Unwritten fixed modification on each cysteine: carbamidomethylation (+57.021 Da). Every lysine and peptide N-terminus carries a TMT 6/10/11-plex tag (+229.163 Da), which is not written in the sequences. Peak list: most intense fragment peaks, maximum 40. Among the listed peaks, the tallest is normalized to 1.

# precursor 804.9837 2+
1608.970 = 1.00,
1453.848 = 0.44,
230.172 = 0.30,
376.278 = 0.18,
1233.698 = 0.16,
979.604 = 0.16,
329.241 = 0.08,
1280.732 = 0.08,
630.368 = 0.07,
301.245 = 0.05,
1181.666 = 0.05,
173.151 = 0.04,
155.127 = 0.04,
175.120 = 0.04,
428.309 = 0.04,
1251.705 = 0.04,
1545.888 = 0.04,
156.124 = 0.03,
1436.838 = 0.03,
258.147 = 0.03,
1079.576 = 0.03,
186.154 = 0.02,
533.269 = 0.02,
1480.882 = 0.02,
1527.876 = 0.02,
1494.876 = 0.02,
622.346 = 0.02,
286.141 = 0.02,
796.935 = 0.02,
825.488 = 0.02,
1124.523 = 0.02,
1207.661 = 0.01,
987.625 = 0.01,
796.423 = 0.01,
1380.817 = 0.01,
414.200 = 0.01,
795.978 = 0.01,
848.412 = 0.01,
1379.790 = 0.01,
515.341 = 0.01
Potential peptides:
- VVSDKMDK (prob. 99%)
PTMs: only the fixed ones
Protein's organism: Cupriavidus necator
Order taken from the database: M6-D7
Labelled peaks:
1608.970 = 1.00 [precursor],
1453.848 = 0.44 [?],
230.172 = 0.30 [cleaved tag],
376.278 = 0.18 [y1],
1233.698 = 0.16 [b7],
979.604 = 0.16 [y4],
329.241 = 0.08 [b1],
1280.732 = 0.08 [y7],
630.368 = 0.07 [b4],
301.245 = 0.05 [a1],
1181.666 = 0.05 [y6],
173.151 = 0.04 [?],
155.127 = 0.04 [?],
175.120 = 0.04 [?],
428.309 = 0.04 [b2],
1251.705 = 0.04 [?],
1545.888 = 0.04 [?],
156.124 = 0.03 [?],
1436.838 = 0.03 [?],
258.147 = 0.03 [?],
1079.576 = 0.03 [?],
186.154 = 0.02 [?],
533.269 = 0.02 [?],
1480.882 = 0.02 [?],
1527.876 = 0.02 [?],
1494.876 = 0.02 [?],
622.346 = 0.02 [y3],
286.141 = 0.02 [?],
796.935 = 0.02 [?],
825.488 = 0.02 [?],
1124.523 = 0.02 [?],
1207.661 = 0.01 [?],
987.625 = 0.01 [b5],
796.423 = 0.01 [?],
1380.817 = 0.01 [?],
414.200 = 0.01 [?],
795.978 = 0.01 [precursor-H2O(2+)],
848.412 = 0.01 [?],
1379.790 = 0.01 [?],
515.341 = 0.01 [b3]

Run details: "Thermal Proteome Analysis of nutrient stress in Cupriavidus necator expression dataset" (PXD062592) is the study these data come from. Organism: Cupriavidus necator H16. Sample details: strain: H16; material: cells. Proteins were digested with trypsin. Acquired on Q Exactive. Fragment m/z values are singly charged equivalents where a charge could be assigned, and as recorded otherwise.